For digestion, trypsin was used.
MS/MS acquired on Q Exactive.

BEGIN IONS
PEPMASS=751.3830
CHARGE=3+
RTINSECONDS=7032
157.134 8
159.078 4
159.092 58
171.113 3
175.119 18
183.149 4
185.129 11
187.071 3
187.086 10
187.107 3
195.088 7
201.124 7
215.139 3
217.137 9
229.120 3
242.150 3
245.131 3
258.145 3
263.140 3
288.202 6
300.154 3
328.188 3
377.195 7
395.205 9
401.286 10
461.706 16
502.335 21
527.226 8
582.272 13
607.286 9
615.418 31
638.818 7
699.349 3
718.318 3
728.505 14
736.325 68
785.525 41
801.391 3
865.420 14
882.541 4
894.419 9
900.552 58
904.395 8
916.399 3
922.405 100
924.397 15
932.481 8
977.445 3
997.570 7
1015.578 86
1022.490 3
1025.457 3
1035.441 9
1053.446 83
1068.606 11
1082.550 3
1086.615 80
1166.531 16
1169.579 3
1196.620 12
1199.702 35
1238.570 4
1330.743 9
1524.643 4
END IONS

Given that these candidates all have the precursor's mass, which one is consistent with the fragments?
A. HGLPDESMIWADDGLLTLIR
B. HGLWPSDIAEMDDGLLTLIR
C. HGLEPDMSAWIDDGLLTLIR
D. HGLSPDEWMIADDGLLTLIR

(D)
How many b and y ions match? 14 for A, 11 for B, 11 for C and 22 for D.

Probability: 99%
Matched peaks: 922.405 b8+, 1015.578 y9+, 1053.446 b9+, 1086.615 y10+, 736.325 b7+, 159.092 Imm-W, 900.552 y8+, 785.525 y7+, 1199.702 y11+, 615.418 y5+, 502.335 y4+, 175.119 y1+, 461.706 b8++, 1166.531 b10+, 728.505 y6+, 1068.606 y10-H2O+, 185.129 internal IA, 401.286 y3+, 607.286 b6+, 217.137 internal MI-CO, 395.205 b4+, 1035.441 b9-H2O+, 1330.743 y12+, 904.395 b8-H2O+, 157.134 internal IA-CO, 527.226 b9++, 195.088 b2+, 997.570 y9-H2O+, 377.195 b4-H2O+, 201.124 internal LS, 288.202 y2+, 159.078 internal AD-CO, 1524.643 b14+, 882.541 y8-H2O+, 245.131 internal MI, 1025.457 a9+, 187.071 internal AD, 171.113 internal GL, 718.318 b7-H2O+, 300.154 internal IAD, 215.139 internal LT, 258.145 internal GLS